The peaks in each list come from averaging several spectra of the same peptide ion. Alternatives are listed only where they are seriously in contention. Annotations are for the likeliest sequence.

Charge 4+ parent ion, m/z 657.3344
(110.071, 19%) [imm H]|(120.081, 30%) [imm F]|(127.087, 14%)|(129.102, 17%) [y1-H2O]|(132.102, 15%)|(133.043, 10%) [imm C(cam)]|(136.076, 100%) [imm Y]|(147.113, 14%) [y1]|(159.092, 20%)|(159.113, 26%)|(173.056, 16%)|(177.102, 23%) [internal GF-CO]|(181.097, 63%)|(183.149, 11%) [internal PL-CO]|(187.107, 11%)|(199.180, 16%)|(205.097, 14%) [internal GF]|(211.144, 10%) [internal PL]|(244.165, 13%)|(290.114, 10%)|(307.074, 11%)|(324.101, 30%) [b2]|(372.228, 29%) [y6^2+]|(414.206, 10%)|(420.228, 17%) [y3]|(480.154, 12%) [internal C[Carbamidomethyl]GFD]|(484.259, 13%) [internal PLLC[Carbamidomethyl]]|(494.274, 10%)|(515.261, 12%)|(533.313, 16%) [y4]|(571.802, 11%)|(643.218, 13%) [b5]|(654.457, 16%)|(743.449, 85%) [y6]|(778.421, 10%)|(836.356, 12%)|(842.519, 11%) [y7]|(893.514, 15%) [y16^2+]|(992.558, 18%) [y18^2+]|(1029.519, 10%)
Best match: YC[Carbamidomethyl]GFDPTADSLHLGHLVPLLC[Carbamidomethyl]LK [0.90]
Chemical formula: C119H184N30O33S2
Calculated monoisotopic mass: 2625.3084 Da
Share of listed intensity explained: 62%
Bond coverage: 8 of 22

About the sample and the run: Sample from Escherichia coli. Frag. method: HCD.